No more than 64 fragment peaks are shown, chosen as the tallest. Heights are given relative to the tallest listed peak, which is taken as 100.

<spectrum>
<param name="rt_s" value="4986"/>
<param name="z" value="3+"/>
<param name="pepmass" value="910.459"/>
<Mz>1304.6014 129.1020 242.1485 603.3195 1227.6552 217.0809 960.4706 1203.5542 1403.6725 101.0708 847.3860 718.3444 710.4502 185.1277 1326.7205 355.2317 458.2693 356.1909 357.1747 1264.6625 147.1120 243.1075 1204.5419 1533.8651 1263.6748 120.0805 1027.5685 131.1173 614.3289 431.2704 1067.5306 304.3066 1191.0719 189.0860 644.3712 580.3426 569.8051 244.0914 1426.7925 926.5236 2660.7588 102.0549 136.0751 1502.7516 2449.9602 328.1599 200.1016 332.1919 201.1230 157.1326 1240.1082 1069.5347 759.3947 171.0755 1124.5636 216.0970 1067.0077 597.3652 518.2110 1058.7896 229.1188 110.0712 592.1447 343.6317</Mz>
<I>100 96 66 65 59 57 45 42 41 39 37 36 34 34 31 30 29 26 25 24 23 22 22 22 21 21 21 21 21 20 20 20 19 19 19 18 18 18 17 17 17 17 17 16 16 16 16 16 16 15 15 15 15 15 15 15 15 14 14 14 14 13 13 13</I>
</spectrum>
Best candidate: KINQLISETEAVVTNELEDGDRQK
Reliability: 90%
Not ruled out: none
Mods: none | Molecular formula: C114H193N33O44 | Share of listed intensity explained: 68% | Precursor neutral mass: 2728.355 Da
Annotated peaks:
  147.1120 y1
  431.2704 y3
  603.3195 y5
  718.3444 y6
  847.3860 y7
  960.4706 y8
  1203.5542 y10
  1304.6014 y11
  1403.6725 y12
  1502.7516 y13
  1067.0077 y19 2+
  597.3652 b5
  710.4502 b6
  926.5236 b8
  1027.5685 b9
  1227.6552 b11
  614.3289 b11 2+
  1326.7205 b12
  129.1020 y1-H2O
  580.3426 b5-NH3
  569.8051 b10-H2O 2+
  189.0860 internal SE-CO
  201.1230 internal IS
  216.0970 internal TN
  217.0809 internal SE
  242.1485 internal QL
  243.1075 internal NQ
  244.0914 internal NE
  355.2317 internal QLI
  356.1909 internal INQ
  357.1747 internal NEL
  101.0708 Imm-Q
  102.0549 Imm-E
  1204.5419 y10 iso1

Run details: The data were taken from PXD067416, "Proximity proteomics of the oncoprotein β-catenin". Sample from Homo sapiens. Proteins were subjected to digestion with trypsin. Instrument: LTQ Orbitrap Velos, HCD.